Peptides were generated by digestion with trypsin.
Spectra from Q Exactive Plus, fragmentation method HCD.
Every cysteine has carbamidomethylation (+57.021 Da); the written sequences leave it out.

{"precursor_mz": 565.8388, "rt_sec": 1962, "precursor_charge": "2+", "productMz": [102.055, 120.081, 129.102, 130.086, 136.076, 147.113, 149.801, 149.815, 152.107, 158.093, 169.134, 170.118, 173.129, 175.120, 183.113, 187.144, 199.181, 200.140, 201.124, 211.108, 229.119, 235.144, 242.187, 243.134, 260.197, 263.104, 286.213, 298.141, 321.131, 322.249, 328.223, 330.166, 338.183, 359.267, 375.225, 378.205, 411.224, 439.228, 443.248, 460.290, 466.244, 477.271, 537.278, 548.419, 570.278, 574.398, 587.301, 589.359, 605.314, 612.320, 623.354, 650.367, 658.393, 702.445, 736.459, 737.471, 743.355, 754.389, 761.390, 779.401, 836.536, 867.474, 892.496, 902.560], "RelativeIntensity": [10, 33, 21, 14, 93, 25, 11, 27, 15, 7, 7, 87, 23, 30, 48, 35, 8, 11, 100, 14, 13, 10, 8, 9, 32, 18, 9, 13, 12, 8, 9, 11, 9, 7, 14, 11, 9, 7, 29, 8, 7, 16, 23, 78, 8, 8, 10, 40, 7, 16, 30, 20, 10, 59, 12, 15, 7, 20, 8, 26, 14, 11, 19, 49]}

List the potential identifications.
EVSLLK(hib)DLK [high, 90%]

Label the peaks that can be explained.
| m/z | ion |
|---|---|
| 147.113 | y1 +K |
| 260.197 | y2 +L |
| 375.225 | y3 +D |
| 589.359 | y4 +K(hib) |
| 702.445 | y5 +L |
| 902.560 | y7 +SL |
| 229.119 | b2 +EV |
| 129.102 | y1-H2O |
| 130.086 | y1-NH3 |
| 242.187 | y2-H2O |
| 211.108 | b2-H2O |
| 298.141 | b3-H2O |
| 411.224 | b4-H2O |
| 102.055 | a1 |
| 201.124 | a2 |

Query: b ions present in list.
b2.

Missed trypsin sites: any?
None were missed.

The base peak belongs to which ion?
m/z 201.124 corresponds to a2, i.e. the first 2 residues (EV), charge 1+, minus CO.